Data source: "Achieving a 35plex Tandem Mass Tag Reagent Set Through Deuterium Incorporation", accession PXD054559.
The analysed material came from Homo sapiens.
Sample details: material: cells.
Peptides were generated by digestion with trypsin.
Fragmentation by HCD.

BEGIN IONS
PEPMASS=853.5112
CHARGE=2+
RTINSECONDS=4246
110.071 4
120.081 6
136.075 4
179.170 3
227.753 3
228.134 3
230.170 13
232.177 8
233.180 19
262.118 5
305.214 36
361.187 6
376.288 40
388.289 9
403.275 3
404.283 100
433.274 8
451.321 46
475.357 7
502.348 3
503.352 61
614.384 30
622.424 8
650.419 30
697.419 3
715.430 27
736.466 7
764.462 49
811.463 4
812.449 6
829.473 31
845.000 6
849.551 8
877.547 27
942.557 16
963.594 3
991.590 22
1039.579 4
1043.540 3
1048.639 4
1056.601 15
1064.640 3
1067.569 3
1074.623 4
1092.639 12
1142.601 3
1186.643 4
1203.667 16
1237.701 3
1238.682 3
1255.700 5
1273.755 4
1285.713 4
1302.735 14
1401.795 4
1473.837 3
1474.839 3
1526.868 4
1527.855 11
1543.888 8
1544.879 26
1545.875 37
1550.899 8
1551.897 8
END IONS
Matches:
  (tmtpro)-VVFNLNTYK(tmtpro): high
Calculated mass: 1705.0060 Da
Mass error: +1.1 ppm
Matched intensity: 77%
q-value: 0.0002
Source protein: Integrin alpha-2 (ITGA2, P17301)
Residues: 222-230
Taxon: Homo sapiens
Peak labels: 451.321: y1; 614.384: y2; 715.430: y3; 829.473: y4; 942.557: y5; 1056.601: y6; 1203.667: y7; 1302.735: y8; 404.283: b1; 503.352: b2; 650.419: b3; 764.462: b4; 877.547: b5; 991.590: b6; 1092.639: b7; 1255.700: b8; 697.419: y3-H2O; 811.463: y4-H2O; 812.449: y4-NH3; 1039.579: y6-NH3; 1186.643: y7-NH3; 1285.713: y8-NH3; 1074.623: b7-H2O; 1237.701: b8-H2O; 1238.682: b8-NH3; 376.288: a1; 475.357: a2; 622.424: a3; 736.466: a4; 849.551: a5; 963.594: a6; 1064.640: a7; 845.000: precursor-NH3++; 228.134: int NL; 262.118: int FN; 361.187: int VFN; 120.081: immonium F; 136.075: immonium Y; 305.214: intact tag